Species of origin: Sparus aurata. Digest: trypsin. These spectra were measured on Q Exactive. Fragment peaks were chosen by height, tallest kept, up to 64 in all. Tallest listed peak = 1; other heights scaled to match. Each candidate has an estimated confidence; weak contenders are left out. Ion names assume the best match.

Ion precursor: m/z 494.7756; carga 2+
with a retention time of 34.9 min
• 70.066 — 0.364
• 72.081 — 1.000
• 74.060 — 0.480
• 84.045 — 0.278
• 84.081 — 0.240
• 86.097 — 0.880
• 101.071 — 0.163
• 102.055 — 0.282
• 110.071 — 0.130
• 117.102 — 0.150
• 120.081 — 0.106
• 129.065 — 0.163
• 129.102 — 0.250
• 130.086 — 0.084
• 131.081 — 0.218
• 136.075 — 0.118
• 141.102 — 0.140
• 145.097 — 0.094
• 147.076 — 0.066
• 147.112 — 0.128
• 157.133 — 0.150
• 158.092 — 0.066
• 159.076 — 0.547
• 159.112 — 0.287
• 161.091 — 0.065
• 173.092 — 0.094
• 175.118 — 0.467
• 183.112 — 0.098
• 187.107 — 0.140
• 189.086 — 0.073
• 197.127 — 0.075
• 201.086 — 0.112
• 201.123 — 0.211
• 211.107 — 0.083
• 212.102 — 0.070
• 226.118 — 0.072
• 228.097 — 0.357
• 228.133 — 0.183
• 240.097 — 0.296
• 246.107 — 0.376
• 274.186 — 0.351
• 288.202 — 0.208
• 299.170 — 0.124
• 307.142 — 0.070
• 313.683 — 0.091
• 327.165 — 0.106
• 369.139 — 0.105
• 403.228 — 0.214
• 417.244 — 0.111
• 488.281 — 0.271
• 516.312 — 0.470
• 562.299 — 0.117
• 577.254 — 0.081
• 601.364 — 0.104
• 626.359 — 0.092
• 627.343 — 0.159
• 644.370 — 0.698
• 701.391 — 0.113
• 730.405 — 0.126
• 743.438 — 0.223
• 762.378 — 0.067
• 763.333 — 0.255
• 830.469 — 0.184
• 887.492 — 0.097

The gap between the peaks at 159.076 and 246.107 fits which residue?
Subtraction gives 87.031, which matches the residue mass of serine (S) (87.032).

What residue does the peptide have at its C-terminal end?
Arginine, R.

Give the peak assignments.
175.118 → y1
274.186 → y2
403.228 → y3
516.312 → y4
644.370 → y5
743.438 → y6
830.469 → y7
887.492 → y8
159.076 → b2
246.107 → b3
158.092 → y1-NH3
626.359 → y5-H2O
627.343 → y5-NH3
313.683 → y5-H2O^2
228.097 → b3-H2O
327.165 → b4-H2O
74.060 → a1
131.081 → a2
159.112 → internal-SV-CO
187.107 → internal-SV
228.133 → internal-VQ
72.081 → Imm-V
84.045 → Imm-E-H2O
86.097 → Imm-L/I
101.071 → Imm-Q
102.055 → Imm-E

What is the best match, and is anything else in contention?
* TGSVQLEVR - 0.99

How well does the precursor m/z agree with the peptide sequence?
Taking 494.7747 as the calculated m/z, the error equals +1.8 ppm.

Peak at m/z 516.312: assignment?
For m/z 516.312, the assignment is y4: the last 4 residues (LEVR), charge 1+.

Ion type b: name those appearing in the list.
b2 and b3.

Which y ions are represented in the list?
y1, y2, y3, y4, y5, y6, y7 and y8.